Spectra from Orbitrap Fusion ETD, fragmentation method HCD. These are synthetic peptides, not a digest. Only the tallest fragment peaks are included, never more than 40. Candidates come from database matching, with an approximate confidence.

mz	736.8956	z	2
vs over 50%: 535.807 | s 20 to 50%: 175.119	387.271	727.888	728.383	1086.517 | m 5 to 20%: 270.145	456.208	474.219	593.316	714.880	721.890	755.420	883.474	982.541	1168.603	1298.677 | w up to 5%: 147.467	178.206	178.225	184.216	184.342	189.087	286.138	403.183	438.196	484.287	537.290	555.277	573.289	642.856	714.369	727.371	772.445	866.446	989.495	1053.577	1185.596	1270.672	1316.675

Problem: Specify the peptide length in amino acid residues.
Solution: A total of 14 residues.

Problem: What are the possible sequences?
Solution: {"STVDAVQGGRDVLR": 0.99}

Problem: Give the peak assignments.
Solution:
* 175.12 = y1
* 189.09 = b2
* 270.15 = b3-H2O
* 286.14 = int. VDA
* 387.27 = y3
* 403.18 = b4
* 456.21 = b5-H2O
* 474.22 = b5
* 484.29 = y4-H2O
* 535.81 = y10++
* 555.28 = b6-H2O
* 573.29 = b6
* 642.86 = y12++
* 727.89 = precursor-H2O++
* 728.38 = precursor-NH3++
* 755.42 = y7-NH3
* 772.45 = y7
* 883.47 = y8-NH3
* 982.54 = y9-NH3
* 1053.58 = y10-NH3
* 1086.52 = b11
* 1185.60 = b12
* 1270.67 = a13
* 1298.68 = b13

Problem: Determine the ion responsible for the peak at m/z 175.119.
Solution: The identity of the m/z 175.119 peak is y1: the last residue (R), charge 1+.

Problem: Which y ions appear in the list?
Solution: y1, y3, y7, y10 and y12.

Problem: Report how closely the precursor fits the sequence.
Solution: The error is +1.6 ppm, given a calculated m/z of 736.8944.

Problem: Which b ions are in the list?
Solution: b2, b4, b5, b6, b11, b12 and b13.